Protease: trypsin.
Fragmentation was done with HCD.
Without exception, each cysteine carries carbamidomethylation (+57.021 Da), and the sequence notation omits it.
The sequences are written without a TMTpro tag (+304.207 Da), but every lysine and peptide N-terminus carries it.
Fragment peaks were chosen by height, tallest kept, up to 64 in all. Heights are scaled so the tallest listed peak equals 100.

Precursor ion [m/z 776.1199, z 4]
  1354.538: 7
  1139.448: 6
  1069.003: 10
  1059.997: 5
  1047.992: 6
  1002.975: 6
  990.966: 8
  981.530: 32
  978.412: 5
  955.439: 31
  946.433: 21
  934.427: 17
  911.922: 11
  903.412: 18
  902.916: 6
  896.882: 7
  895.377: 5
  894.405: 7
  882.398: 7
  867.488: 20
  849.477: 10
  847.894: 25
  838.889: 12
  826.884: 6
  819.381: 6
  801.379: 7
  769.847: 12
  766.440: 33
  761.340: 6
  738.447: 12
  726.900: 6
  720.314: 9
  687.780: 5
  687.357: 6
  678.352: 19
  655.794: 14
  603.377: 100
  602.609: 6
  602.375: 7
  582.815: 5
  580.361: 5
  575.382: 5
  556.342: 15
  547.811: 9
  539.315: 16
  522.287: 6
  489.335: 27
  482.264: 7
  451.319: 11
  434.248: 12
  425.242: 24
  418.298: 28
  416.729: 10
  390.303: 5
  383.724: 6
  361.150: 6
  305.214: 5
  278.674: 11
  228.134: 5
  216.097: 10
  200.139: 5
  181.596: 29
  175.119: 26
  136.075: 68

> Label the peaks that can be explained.
- 175.119: y1
- 896.882: y14^2
- 418.298: b1
- 489.335: b2
- 603.377: b3
- 766.440: b4
- 867.488: b5
- 981.530: b6
- 556.342: y4-98
- 278.674: y4-98^2
- 655.794: y10-98^2
- 720.314: y11-98^2
- 769.847: y12-98^2
- 819.381: y13-98^2
- 847.894: y14-98^2
- 911.922: y15-98^2
- 955.439: y16-98^2
- 1069.003: y18-98^2
- 849.477: b5-18
- 390.303: a1
- 575.382: a3
- 738.447: a4
- 200.139: int(NL-28)
- 216.097: int(TN)
- 228.134: int(NL)
- 136.075: Y immonium
- 305.214: intact tag

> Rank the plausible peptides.
#1 LANYTNLSQGVVEHEEDEDS(+79.97)RRR | 0.99

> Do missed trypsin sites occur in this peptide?
The peptide has 2, after R21 and R22.